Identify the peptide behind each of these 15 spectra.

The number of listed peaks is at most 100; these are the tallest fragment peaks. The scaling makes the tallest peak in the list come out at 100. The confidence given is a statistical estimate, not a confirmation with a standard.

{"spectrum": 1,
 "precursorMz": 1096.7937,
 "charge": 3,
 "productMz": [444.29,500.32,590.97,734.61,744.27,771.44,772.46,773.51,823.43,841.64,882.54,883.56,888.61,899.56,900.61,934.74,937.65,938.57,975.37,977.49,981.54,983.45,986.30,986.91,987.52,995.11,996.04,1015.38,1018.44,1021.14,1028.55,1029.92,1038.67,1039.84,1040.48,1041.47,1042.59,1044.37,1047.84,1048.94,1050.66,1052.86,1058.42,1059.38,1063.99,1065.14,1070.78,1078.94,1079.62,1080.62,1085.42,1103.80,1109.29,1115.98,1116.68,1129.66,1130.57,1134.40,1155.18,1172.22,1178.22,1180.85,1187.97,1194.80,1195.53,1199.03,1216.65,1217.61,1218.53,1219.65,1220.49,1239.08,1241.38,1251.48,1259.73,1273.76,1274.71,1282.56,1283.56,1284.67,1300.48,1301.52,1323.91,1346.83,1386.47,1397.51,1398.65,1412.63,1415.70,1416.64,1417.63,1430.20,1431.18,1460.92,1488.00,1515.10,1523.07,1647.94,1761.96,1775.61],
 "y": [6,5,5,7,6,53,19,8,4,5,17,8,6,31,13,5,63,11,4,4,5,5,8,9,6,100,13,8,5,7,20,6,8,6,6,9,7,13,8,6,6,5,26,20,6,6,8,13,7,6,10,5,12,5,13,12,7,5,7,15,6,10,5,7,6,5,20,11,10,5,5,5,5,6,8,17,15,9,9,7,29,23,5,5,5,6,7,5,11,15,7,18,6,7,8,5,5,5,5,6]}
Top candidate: EWNPSEDAENQDPNESTESTEQPTEEAPK
Confidence: 99%
Labelled peaks:
* 444.29 = y4
* 771.44 = y7
* 772.46 = y7 isotope
* 882.54 = y8-NH3
* 883.56 = y8-NH3 isotope
* 899.56 = y8
* 900.61 = y8 isotope
* 937.65 = y17++
* 995.11 = y18++
* 1028.55 = y9
* 1040.48 = b9-H2O
* 1041.47 = b9-NH3
* 1042.59 = b9-NH3 isotope
* 1058.42 = b9
* 1059.38 = b9 isotope
* 1115.98 = y20++
* 1129.66 = y10
* 1130.57 = y10 isotope
* 1180.85 = y21++
* 1195.53 = b21++
* 1216.65 = y11
* 1217.61 = y11 isotope
* 1259.73 = b22++
* 1273.76 = y23++
* 1282.56 = b11-H2O
* 1283.56 = b11-NH3
* 1284.67 = b11-NH3 isotope
* 1300.48 = b11
* 1301.52 = b11 isotope
* 1398.65 = b12-NH3
* 1415.70 = b12
* 1430.20 = y26++

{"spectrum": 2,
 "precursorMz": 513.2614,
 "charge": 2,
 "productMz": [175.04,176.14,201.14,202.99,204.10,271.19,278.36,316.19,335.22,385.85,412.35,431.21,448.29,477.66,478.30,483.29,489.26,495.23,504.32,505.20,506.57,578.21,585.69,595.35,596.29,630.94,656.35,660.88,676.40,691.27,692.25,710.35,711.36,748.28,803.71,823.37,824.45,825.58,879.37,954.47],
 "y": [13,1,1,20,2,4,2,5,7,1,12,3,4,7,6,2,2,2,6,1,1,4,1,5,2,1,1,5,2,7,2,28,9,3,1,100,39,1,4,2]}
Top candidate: AMLDFIGMK
Confidence: 99%
Labelled peaks:
* 175.04 = a2
* 202.99 = b2
* 316.19 = b3
* 335.22 = y3
* 412.35 = y7++
* 448.29 = y4
* 477.66 = y8++
* 504.32 = parent-H2O++
* 578.21 = b5
* 595.35 = y5
* 596.29 = y5 isotope
* 691.27 = b6
* 710.35 = y6
* 711.36 = y6 isotope
* 748.28 = b7
* 823.37 = y7
* 824.45 = y7 isotope
* 879.37 = b8

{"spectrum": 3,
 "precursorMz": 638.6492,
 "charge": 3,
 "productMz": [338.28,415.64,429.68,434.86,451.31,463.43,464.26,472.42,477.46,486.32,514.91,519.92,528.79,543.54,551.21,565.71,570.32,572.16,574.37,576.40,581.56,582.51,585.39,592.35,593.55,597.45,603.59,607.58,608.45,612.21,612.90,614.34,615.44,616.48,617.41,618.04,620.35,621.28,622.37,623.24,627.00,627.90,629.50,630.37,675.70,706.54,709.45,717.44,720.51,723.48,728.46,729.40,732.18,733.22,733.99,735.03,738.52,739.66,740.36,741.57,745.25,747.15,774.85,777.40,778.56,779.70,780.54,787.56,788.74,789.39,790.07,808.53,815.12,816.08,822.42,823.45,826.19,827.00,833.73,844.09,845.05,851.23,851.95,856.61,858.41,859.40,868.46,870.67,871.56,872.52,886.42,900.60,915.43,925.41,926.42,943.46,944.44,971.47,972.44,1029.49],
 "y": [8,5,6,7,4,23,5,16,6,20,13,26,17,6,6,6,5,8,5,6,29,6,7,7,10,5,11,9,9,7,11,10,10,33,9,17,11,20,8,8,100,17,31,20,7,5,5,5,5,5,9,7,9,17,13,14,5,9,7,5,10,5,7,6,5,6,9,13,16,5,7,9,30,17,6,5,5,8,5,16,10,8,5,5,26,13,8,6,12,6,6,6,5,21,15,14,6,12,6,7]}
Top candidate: YDHDTIILGGTNYLYR
Confidence: 99%
Labelled peaks:
* 338.28 = y2
* 451.31 = y3
* 472.42 = y8++
* 486.32 = b8++
* 514.91 = b9++
* 528.79 = y9++
* 614.34 = y4
* 728.46 = y5
* 745.25 = b6
* 858.41 = b7
* 859.40 = b7 isotope
* 868.46 = y7-H2O
* 886.42 = y7
* 943.46 = y8
* 944.44 = y8 isotope
* 971.47 = b8
* 972.44 = b8 isotope

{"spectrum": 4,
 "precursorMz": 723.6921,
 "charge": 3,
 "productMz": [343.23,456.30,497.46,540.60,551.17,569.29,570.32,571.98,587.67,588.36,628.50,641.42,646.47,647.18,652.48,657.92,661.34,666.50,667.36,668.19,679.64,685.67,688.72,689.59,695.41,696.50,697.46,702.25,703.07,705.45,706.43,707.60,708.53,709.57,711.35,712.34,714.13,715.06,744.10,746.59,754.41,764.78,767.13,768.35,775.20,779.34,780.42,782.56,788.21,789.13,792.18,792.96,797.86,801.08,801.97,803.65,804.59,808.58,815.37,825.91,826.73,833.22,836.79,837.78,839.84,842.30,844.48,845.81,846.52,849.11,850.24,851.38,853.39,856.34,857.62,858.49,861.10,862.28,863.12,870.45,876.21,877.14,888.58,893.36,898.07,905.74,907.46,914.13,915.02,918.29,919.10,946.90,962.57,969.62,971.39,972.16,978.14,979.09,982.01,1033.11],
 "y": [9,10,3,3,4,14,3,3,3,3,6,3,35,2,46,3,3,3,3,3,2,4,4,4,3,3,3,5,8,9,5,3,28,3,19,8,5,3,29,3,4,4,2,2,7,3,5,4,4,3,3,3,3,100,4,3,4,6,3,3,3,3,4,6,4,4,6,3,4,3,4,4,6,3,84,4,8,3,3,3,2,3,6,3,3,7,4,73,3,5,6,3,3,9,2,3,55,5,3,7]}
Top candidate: DVQLLNAC(cam)FDDIEKFVSR
Confidence: 90%
Labelled peaks:
* 343.23 = b3 or y3-H2O
* 456.30 = b4
* 569.29 = b5
* 570.32 = b5 isotope
* 646.47 = b11++
* 652.48 = y16+++
* 703.07 = b12++
* 708.53 = y11++
* 744.10 = y12++
* 754.41 = b7
* 801.08 = y13++
* 857.62 = y14++
* 914.13 = y15++
* 978.14 = y16++

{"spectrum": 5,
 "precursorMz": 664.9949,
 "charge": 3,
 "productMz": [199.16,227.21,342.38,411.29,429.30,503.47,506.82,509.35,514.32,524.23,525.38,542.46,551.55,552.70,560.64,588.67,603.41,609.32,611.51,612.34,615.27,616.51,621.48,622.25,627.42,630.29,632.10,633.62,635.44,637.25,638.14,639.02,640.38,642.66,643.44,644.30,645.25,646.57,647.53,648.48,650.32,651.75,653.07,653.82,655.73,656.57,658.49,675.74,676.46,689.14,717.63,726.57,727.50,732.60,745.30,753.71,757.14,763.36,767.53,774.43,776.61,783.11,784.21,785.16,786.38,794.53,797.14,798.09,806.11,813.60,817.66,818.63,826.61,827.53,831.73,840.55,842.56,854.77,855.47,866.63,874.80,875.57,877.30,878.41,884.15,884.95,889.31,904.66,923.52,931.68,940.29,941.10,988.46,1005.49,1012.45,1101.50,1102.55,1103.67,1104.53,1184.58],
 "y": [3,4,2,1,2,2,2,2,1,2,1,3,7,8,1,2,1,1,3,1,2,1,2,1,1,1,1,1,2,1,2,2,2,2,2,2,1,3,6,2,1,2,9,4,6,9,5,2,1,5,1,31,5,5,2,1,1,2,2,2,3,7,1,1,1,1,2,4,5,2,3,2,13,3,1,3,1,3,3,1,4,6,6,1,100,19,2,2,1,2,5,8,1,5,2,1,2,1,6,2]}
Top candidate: ILDSITETDGSNSDEIKR
Confidence: 99%
Labelled peaks:
* 199.16 = a2
* 227.21 = b2
* 503.47 = y9++
* 542.46 = b5
* 552.70 = y10-NH3++
* 611.51 = y11++
* 643.44 = b6
* 726.57 = y13++
* 783.11 = y14++
* 826.61 = y15++
* 855.47 = b8-H2O
* 884.15 = y16++
* 1005.49 = y9

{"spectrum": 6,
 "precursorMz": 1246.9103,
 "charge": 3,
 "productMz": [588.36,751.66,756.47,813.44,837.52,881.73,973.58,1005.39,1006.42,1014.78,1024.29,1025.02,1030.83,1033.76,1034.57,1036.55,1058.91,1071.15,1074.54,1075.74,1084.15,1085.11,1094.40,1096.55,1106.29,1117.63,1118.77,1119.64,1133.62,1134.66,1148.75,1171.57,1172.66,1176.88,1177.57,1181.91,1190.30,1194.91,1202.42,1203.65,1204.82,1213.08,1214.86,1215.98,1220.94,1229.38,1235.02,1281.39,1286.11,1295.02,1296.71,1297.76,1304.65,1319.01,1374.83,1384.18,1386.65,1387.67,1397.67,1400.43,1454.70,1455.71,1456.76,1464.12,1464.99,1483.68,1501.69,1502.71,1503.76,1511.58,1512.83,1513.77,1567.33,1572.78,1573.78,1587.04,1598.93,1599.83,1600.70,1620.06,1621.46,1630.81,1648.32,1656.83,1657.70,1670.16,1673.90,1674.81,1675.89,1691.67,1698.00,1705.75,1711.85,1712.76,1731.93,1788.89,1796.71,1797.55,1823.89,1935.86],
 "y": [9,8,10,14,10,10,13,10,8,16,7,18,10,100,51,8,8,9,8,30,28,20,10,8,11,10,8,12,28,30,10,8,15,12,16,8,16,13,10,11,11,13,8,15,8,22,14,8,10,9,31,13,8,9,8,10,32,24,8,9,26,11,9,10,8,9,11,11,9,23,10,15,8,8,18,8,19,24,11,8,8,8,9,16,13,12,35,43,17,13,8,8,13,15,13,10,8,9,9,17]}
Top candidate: GDLGTSYHGWQAIDATPQELSGGTYC(cam)C(cam)GPASVAAIK
Confidence: 99%
Labelled peaks:
* 588.36 = y6
* 751.66 = b14++
* 756.47 = y8
* 813.44 = y9 or b8-H2O
* 837.52 = b16++
* 973.58 = y10
* 1014.78 = b19++
* 1033.76 = y20++
* 1071.15 = b20++
* 1074.54 = b10
* 1084.15 = y21++
* 1119.64 = y22++
* 1133.62 = y11
* 1171.57 = b23++
* 1202.42 = b11
* 1296.71 = y12
* 1297.76 = y12 isotope
* 1374.83 = b26-H2O++
* 1386.65 = b13
* 1387.67 = b13 isotope
* 1397.67 = y13
* 1454.70 = y14 or y28++
* 1464.12 = b27++
* 1501.69 = b14
* 1502.71 = b14 isotope
* 1511.58 = y15
* 1567.33 = b30-H2O++
* 1572.78 = b15
* 1598.93 = y16
* 1620.06 = b31++
* 1648.32 = y31++
* 1656.83 = b16-NH3
* 1657.70 = b16-NH3 isotope
* 1673.90 = b16
* 1674.81 = b16 isotope
* 1711.85 = y17
* 1712.76 = y17 isotope
* 1796.71 = b35++

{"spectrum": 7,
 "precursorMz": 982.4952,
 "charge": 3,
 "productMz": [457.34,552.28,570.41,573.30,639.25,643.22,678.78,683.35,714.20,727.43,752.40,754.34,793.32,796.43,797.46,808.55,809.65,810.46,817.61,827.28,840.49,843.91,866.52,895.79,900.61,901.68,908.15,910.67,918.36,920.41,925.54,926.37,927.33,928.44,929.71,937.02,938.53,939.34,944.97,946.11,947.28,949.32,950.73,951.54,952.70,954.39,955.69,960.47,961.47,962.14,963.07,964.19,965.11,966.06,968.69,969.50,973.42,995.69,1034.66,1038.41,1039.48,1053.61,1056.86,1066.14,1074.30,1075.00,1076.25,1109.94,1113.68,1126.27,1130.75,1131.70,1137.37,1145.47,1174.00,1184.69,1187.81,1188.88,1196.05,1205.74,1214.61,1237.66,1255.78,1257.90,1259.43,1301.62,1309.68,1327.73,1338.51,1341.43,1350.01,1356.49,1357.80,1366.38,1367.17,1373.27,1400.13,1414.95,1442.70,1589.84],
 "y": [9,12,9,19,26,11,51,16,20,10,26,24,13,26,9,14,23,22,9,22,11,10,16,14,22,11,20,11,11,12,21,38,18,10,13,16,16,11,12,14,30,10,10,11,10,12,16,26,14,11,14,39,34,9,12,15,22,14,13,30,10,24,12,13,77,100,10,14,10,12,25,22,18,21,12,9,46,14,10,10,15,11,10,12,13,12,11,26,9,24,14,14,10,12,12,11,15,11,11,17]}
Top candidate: FVPGVQVLESGTIDFPNPQSSAC(cam)SPLAK
Confidence: 99%
Labelled peaks:
* 678.78 = y13++
* 727.43 = b7
* 752.40 = y14++
* 840.49 = b8
* 843.91 = b16++
* 866.52 = y16++
* 920.41 = y9
* 951.54 = b9-H2O
* 969.50 = b9
* 1053.61 = y20++
* 1109.94 = y21++
* 1113.68 = b11
* 1145.47 = y11
* 1214.61 = b12
* 1259.43 = y12 or b24++
* 1301.62 = y25++
* 1309.68 = b13-H2O
* 1327.73 = b13
* 1400.13 = b27++ or y27++
* 1442.70 = b14
* 1589.84 = b15

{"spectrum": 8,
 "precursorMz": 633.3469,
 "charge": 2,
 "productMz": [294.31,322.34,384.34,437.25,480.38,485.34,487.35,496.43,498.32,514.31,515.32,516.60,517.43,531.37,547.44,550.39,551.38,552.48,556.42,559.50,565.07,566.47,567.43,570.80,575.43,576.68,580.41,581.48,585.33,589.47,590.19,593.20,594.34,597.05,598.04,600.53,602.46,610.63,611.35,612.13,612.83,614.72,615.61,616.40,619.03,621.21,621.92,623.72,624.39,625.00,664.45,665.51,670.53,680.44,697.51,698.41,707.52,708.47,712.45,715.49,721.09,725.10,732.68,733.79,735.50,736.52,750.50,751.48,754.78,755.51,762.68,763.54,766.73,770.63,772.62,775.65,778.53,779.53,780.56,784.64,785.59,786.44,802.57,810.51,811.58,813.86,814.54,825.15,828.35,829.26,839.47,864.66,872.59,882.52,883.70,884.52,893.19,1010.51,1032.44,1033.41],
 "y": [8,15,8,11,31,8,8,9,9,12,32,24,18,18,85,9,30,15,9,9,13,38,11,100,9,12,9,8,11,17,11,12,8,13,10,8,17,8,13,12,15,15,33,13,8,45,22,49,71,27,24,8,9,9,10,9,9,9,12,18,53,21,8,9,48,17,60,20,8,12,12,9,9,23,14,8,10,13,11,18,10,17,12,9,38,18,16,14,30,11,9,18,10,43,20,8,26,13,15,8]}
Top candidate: GPTQFAIASVFK
Confidence: 99%
Labelled peaks:
* 294.31 = y2
* 384.34 = b4
* 480.38 = y4
* 514.31 = b5-NH3
* 531.37 = b5
* 551.38 = y5
* 585.33 = b6-NH3
* 624.39 = parent-H2O++
* 664.45 = y6
* 665.51 = y6 isotope
* 715.49 = b7
* 735.50 = y7
* 736.52 = y7 isotope
* 786.44 = b8
* 882.52 = y8
* 883.70 = y8 isotope

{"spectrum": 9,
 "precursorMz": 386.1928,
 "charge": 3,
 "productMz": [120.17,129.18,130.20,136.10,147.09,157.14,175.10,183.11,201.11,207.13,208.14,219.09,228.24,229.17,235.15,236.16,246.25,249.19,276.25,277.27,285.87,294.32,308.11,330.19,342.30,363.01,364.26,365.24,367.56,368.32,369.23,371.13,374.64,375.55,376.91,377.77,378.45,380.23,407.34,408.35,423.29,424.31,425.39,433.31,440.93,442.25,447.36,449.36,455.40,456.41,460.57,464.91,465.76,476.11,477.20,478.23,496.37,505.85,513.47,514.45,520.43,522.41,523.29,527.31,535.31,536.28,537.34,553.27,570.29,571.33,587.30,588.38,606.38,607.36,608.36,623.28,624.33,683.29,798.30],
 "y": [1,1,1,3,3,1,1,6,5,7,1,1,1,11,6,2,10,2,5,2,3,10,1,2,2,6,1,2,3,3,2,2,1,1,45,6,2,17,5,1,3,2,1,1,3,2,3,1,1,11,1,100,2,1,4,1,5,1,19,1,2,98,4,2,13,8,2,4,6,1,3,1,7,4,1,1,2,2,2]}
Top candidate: LDGFHPDEVK
Confidence: 99%
Labelled peaks:
* 147.09 = y1
* 201.11 = a2
* 229.17 = b2
* 246.25 = y2
* 294.32 = y5++
* 363.01 = y6++
* 380.23 = parent-H2O+++
* 456.41 = b8++
* 464.91 = y8++
* 513.47 = y9-H2O++
* 522.41 = y9++
* 570.29 = b5
* 571.33 = b5 isotope
* 587.30 = y5
* 588.38 = y5 isotope

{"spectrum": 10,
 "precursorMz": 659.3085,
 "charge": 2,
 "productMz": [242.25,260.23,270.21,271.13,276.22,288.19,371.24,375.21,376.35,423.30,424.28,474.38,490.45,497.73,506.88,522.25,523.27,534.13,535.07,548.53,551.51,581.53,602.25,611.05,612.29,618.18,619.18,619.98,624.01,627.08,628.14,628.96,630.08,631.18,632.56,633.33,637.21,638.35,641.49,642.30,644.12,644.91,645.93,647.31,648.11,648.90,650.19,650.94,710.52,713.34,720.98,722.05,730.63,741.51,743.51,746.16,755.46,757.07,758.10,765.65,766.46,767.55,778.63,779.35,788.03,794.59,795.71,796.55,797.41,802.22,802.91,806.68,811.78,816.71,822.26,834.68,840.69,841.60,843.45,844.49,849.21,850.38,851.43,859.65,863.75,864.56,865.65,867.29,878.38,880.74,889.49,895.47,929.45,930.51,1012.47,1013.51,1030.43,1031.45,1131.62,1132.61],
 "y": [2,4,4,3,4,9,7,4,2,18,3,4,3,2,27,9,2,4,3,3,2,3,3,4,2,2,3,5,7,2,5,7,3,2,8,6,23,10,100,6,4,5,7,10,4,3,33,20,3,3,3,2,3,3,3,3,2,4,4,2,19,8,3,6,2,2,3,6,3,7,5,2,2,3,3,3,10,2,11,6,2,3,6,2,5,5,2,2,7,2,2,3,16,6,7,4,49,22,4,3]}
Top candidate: WTTYEDVFTR
Confidence: 99%
Labelled peaks:
* 260.23 = a2
* 270.21 = b2-H2O
* 276.22 = y2
* 288.19 = b2
* 371.24 = b3-H2O
* 423.30 = y3
* 424.28 = y3 isotope
* 506.88 = y8-H2O++
* 522.25 = y4
* 523.27 = y4 isotope
* 637.21 = y5
* 638.35 = y5 isotope
* 650.19 = parent-H2O++
* 766.46 = y6
* 767.55 = y6 isotope
* 895.47 = b7
* 929.45 = y7
* 930.51 = y7 isotope
* 1012.47 = y8-H2O
* 1030.43 = y8
* 1031.45 = y8 isotope
* 1131.62 = y9
* 1132.61 = y9 isotope

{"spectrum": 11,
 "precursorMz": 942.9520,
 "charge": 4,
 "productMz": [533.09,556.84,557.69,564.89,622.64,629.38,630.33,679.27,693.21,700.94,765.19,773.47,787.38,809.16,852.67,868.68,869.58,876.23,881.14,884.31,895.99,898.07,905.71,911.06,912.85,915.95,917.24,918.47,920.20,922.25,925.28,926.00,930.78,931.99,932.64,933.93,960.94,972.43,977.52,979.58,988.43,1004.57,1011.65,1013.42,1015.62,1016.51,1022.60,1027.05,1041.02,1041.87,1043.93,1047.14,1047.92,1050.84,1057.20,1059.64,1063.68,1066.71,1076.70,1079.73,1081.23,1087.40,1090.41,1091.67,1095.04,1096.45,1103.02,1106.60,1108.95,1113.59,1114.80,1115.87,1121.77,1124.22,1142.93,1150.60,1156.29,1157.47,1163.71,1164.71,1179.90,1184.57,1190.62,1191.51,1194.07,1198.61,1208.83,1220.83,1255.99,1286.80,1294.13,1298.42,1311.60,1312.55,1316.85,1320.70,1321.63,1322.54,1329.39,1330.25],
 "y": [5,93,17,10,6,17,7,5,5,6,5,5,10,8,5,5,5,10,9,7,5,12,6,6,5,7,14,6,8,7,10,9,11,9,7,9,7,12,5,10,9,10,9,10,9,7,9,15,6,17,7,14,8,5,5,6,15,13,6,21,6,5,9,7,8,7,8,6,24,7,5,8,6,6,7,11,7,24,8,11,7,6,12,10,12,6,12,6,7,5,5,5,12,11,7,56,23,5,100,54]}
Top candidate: EAVFENLDTGEKETFTYSMLHLTPPMSAPDELR
Confidence: 90%
Labelled peaks:
* 556.84 = y10++
* 629.38 = y5
* 630.33 = y5 isotope
* 787.38 = y7
* 988.43 = b17++
* 1015.62 = y9
* 1016.51 = y9 isotope
* 1022.60 = b18-H2O++
* 1157.47 = y30+++
* 1329.39 = b23++

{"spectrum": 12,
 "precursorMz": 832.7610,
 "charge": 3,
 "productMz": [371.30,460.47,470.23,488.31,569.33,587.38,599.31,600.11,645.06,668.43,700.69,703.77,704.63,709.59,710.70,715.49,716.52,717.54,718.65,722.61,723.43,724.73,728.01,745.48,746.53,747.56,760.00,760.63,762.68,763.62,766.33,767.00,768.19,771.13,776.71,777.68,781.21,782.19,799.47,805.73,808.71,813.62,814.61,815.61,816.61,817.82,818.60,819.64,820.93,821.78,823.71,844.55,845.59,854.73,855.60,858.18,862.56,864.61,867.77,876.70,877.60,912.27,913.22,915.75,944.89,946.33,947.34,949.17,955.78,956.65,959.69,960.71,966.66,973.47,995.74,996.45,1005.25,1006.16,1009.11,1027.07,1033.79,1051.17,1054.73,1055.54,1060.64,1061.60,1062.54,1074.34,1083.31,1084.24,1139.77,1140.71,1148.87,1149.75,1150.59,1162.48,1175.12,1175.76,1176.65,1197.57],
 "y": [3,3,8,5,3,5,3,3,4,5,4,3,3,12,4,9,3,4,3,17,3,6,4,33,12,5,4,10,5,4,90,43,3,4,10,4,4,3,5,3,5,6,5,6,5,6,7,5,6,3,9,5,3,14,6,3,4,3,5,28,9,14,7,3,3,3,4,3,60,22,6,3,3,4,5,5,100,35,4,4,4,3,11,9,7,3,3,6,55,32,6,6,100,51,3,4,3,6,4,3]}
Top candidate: TVMGVVSDFILHHSEVPVTIC(cam)R
Confidence: 99%
Labelled peaks:
* 470.23 = b5-H2O
* 488.31 = b5
* 587.38 = b6
* 715.49 = y12-H2O++ or b20-H2O+++
* 722.61 = y19+++
* 745.48 = y6
* 746.53 = y6 isotope
* 766.33 = y20+++
* 844.55 = y7
* 845.59 = y7 isotope
* 854.73 = y14++
* 876.70 = b16++
* 912.27 = y15++
* 955.78 = y16++
* 973.47 = y8
* 1005.25 = y17++
* 1054.73 = y18++
* 1060.64 = y9
* 1061.60 = y9 isotope
* 1083.31 = y19++
* 1148.87 = y20++
* 1197.57 = y10

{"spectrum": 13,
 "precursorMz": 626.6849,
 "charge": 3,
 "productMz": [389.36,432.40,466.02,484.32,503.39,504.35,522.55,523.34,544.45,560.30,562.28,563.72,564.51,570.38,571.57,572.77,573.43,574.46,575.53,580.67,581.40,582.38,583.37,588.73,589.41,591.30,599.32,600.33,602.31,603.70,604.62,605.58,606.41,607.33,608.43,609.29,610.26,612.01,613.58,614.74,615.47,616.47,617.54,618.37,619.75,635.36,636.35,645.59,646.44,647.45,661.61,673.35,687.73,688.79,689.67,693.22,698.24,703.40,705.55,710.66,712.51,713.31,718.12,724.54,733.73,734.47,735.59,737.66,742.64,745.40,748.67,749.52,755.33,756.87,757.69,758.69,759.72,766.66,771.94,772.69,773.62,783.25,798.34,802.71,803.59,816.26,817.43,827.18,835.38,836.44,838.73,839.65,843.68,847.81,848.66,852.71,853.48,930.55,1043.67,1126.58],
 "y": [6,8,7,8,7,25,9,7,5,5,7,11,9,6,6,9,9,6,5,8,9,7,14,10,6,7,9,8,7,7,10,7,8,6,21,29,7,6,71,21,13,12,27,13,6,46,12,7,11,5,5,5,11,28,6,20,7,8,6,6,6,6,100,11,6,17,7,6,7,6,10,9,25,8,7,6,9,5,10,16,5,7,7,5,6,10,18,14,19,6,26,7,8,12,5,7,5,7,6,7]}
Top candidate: AIADIVSLFITVMDTLR
Confidence: 99%
Labelled peaks:
* 389.36 = y3
* 484.32 = b5
* 504.35 = y4
* 522.55 = b10++
* 583.37 = b6
* 613.58 = b12-H2O++
* 635.36 = y5
* 636.35 = y5 isotope
* 734.47 = y6
* 735.59 = y6 isotope
* 817.43 = y7-H2O
* 835.38 = y7
* 836.44 = y7 isotope
* 843.68 = b16-H2O++
* 847.81 = y15++
* 1043.67 = b10

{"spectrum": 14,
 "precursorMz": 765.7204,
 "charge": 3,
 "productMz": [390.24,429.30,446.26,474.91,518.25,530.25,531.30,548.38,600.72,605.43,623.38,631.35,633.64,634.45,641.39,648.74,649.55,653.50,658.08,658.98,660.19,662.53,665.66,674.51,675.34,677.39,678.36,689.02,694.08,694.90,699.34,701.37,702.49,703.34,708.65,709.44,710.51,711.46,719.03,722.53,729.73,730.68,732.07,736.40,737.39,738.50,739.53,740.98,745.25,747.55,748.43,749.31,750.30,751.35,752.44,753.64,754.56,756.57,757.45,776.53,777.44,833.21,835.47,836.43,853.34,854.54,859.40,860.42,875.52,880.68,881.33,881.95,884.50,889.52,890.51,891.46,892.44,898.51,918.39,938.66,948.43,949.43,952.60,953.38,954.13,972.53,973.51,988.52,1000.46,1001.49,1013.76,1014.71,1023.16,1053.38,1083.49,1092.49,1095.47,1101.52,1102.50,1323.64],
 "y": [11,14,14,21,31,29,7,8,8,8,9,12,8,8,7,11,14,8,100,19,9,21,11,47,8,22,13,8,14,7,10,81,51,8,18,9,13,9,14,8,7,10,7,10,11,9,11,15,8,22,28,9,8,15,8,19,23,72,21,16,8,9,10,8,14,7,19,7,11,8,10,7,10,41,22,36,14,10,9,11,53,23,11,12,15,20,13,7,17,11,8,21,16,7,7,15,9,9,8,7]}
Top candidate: IHPDEGPLIGGNFGPYIQSQR
Confidence: 99%
Labelled peaks:
* 390.24 = y3
* 474.91 = y8++
* 518.25 = y4
* 548.38 = y9++
* 600.72 = b12++
* 605.43 = y10++
* 631.35 = y5
* 662.53 = y12++
* 674.51 = b13++
* 719.03 = y13++
* 751.35 = b15++
* 859.40 = b8
* 860.42 = b8 isotope
* 889.52 = b17++
* 891.46 = y7
* 892.44 = y7 isotope
* 948.43 = y8
* 949.43 = y8 isotope
* 953.38 = b18++
* 972.53 = b9
* 973.51 = b9 isotope
* 1023.16 = y19++
* 1095.47 = y9
* 1323.64 = y12

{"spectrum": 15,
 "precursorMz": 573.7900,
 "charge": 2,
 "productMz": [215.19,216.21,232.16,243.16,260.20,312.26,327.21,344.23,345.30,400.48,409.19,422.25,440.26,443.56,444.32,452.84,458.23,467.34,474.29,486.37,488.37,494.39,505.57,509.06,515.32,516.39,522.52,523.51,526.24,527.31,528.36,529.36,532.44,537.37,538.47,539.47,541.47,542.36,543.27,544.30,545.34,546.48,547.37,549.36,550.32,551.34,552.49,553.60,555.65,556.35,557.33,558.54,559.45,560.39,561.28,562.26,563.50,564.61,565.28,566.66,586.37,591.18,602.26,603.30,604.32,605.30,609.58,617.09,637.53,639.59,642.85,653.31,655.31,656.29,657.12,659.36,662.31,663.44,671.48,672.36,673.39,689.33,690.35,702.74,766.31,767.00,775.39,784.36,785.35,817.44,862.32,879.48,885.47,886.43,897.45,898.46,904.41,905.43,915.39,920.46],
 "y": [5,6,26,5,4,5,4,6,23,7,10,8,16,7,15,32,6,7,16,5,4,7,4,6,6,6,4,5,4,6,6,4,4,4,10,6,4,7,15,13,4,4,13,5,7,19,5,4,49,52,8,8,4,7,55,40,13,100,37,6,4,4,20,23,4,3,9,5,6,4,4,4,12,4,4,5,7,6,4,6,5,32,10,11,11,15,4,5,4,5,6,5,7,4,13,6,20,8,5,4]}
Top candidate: ELSQQSELGR
Confidence: 99%
Labelled peaks:
* 232.16 = y2
* 243.16 = b2
* 327.21 = y3-H2O
* 345.30 = y3 or y6++
* 409.19 = y7++
* 440.26 = b4-H2O
* 452.84 = y8++
* 458.23 = b4
* 474.29 = y4
* 543.27 = y5-H2O
* 561.28 = y5
* 564.61 = parent-H2O++
* 586.37 = b5
* 655.31 = b6-H2O
* 672.36 = y6-NH3
* 689.33 = y6
* 690.35 = y6 isotope
* 784.36 = b7-H2O
* 817.44 = y7
* 897.45 = b8-H2O
* 904.41 = y8
* 905.43 = y8 isotope
* 915.39 = b8

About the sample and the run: Sampled organism(s): Magallana gigas. Digestion was done with trypsin. MS2 resolution: low (0.5 m/z tolerance).